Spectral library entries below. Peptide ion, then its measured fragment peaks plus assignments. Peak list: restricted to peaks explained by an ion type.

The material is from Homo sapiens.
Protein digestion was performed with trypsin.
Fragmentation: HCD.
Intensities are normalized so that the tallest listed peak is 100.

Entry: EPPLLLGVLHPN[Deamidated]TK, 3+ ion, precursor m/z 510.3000
209.091 [100] [b2-H2O] 129.102 [83] [y1-H2O] 248.160 [79] [y2]
460.238 [75] [y4] 110.071 [61] [imm(H)] 866.473 [61] [y8]
324.227 [48] [internal PLL] 490.281 [42] [y9^2] 434.929 [41] [y12^3]
651.893 [36] [y12^2] 306.144 [36] [b3-H2O] 433.738 [35] [y8^2]
546.824 [26] [y10^2] 979.561 [25] [y9] 791.437 [25] [y7-H2O]
199.107 [24] [a2] 419.227 [23] [b4-H2O] 597.300 [23] [y5]
147.112 [20] [y1] 442.227 [19] [y4-H2O] 710.375 [16] [y6]
1092.626 [16] [y10] 296.159 [15] [a3] 102.055 [14] [a1]
How sure: highly likely, 90%

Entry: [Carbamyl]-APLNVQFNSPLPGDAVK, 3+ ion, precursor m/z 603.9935
586.322 [100] [y6] 120.082 [52] [imm(F)] 796.460 [42] [y8]
183.150 [32] [internal PL-CO] 341.147 [20] [internal PGDA] 325.188 [19] [b3]
552.318 [19] [internal PLNVQ] 293.665 [17] [y6^2] 440.216 [17] [internal PGDAV]
699.399 [16] [y7] 211.145 [16] [internal PL] 147.113 [15] [y1]
270.110 [15] [internal PGD] 129.103 [14] [y1-H2O] 883.486 [14] [y9]
424.258 [11] [internal PLNV] 228.135 [11] [internal LN] 398.735 [9] [y8^2]
262.119 [9] [internal FN] 412.222 [8] [internal NSPL] 212.103 [8] [b2]
167.082 [7] [internal SP-H2O] 101.072 [7] [imm(Q)] 130.087 [7] [y1-NH3]
115.051 [6] [b1] 997.536 [6] [y10] 489.266 [5] [y5]
185.093 [5] [internal SP] 246.182 [5] [y2] 317.219 [5] [y3]
342.180 [4] [internal NVQ] 813.423 [4] [b7] 157.098 [4] [internal SP-CO]
202.083 [4] [internal NS]
How sure: almost certain, 98%